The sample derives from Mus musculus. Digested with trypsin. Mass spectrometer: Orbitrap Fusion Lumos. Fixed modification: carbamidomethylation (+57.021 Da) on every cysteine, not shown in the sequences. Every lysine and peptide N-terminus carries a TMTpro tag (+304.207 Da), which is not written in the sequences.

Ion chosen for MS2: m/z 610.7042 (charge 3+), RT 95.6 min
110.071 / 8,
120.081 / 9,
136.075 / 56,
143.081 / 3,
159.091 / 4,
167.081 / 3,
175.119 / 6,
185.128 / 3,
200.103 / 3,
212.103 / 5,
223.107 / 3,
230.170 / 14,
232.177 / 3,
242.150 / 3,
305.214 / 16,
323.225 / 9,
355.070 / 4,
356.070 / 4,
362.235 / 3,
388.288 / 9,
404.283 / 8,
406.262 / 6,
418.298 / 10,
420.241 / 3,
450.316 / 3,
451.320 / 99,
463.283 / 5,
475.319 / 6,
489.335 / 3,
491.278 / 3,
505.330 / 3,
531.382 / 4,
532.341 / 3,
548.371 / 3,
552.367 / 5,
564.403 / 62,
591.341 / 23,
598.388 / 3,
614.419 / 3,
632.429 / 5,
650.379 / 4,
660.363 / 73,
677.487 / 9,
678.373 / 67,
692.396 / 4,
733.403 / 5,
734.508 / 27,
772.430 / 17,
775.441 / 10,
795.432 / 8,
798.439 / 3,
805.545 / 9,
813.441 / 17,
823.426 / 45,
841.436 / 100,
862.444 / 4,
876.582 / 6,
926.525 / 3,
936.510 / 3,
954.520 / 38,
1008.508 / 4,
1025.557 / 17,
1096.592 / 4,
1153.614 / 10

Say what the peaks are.
y1 +K: 451.32
y2 +L: 564.40
y3 +L: 677.49
y4 +G: 734.51
y5 +A: 805.55
y6 +A: 876.58
b1 +T: 406.26
b2 +G: 463.28
b3 +Q: 591.34
b4 +S: 678.37
b5 +Y: 841.44
b6 +L: 954.52
b7 +A: 1025.56
b8 +A: 1096.59
b9 +G: 1153.61
b4-H2O: 660.36
b5-H2O: 823.43
b6-H2O: 936.51
a4: 650.38
a5: 813.44
a6: 926.53
int(AA): 143.08
int(LA): 185.13
int(AAG): 200.10
int(AGL): 242.15
immonium Y: 136.08
cleaved tag: 305.21

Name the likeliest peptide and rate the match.
  TGQSYLAAGLLK, probability 99%

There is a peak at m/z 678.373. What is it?
That's b4 at m/z 678.373, in other words the first 4 residues (TGQS), charge 1+.

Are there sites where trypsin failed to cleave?
There are none.